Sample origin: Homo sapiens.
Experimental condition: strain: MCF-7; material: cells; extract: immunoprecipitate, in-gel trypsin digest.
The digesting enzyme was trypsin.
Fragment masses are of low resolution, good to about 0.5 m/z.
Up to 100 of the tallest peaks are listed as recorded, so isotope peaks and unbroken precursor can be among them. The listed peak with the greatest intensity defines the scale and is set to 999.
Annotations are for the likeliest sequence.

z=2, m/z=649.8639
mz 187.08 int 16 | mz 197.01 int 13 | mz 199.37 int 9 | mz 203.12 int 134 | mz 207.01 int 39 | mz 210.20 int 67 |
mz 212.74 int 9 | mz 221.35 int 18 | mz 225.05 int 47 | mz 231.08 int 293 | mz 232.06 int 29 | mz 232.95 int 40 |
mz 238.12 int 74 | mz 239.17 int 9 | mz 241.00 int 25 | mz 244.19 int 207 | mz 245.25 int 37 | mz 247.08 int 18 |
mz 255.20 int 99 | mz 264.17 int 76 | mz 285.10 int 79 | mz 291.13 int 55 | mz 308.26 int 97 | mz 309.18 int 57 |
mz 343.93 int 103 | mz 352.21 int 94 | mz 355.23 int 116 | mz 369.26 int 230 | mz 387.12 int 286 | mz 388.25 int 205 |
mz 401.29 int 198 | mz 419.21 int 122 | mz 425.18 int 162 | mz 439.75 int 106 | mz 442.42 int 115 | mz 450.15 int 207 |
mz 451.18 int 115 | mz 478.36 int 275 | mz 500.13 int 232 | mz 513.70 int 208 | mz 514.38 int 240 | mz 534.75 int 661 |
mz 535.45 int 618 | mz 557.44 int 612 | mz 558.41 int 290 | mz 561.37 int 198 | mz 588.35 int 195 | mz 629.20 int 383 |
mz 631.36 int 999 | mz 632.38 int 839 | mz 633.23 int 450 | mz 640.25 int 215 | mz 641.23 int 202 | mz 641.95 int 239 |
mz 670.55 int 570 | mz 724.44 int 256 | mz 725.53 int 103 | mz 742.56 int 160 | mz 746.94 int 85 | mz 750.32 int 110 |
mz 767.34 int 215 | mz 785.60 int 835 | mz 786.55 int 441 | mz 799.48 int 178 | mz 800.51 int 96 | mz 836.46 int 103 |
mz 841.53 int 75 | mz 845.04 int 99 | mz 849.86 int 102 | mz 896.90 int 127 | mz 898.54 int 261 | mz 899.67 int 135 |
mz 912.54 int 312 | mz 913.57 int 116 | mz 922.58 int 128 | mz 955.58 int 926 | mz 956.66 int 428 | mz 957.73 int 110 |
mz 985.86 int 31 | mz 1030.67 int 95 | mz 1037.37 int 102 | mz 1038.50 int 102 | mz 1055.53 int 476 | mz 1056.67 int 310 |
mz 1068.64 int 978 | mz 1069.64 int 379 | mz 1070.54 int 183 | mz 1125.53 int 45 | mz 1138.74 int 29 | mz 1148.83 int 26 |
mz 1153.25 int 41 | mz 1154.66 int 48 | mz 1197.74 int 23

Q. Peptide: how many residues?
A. A total of 12 residues.

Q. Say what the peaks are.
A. y2 at 244.19 | y3 at 387.12 | y4 at 500.13 | y5 at 557.44 | y6 at 670.55 | y7 at 785.60 | y8 at 898.54 | y9 at 955.58 | y9^2 at 478.36 | y10 at 1068.64 | y10^2 at 534.75 | y11 at 1197.74 | b2 at 231.08 | b4 at 401.29 | b5 at 514.38 | b6 at 629.20 | b7 at 742.56 | b8 at 799.48 | b9 at 912.54 | b10 at 1055.53 | y3-18 at 369.26 | b7-18 at 724.44 | a2 at 203.12 | y5 13C at 558.41 | b7-18 13C at 725.53 | y7 13C at 786.55 | b8 13C at 800.51 | y8 13C at 899.67 | b9 13C at 913.57 | y9 13C at 956.66 | b10 13C at 1056.67 | y10 13C at 1069.64

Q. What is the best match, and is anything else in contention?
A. TELGLDLGLE[Methyl]PK - good

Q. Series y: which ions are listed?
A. y2, y3, y4, y5, y6, y7, y8, y9, y10 and y11.

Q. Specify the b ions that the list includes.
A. b2, b4, b5, b6, b7, b8, b9 and b10.

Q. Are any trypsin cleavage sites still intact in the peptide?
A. None present.

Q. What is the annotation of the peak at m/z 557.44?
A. mz=557.44; ion=y5; description=the last 5 residues (GLEPK), charge 1+